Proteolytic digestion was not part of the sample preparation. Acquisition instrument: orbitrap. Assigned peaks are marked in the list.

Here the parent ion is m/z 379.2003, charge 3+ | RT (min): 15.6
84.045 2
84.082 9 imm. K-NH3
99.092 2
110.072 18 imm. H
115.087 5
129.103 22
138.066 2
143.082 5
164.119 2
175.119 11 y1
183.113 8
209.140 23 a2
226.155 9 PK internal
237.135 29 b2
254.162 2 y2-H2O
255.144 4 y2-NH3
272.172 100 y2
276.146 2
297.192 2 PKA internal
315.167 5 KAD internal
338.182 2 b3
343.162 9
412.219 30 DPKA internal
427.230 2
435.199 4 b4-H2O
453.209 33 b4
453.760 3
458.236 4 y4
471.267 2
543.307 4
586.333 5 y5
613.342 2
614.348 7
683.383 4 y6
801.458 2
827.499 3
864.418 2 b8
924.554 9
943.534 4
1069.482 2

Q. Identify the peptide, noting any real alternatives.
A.
1. HVTDPKADPR, probability 0.99

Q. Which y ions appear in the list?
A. y1, y2, y4, y5 and y6.

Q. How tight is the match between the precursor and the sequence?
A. Calc. m/z 379.2000, error +0.8 ppm.

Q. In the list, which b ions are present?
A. b2, b3, b4 and b8.

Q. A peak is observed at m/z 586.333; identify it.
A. m/z 586.333 corresponds to y5, i.e. the last 5 residues (KADPR), charge 1+.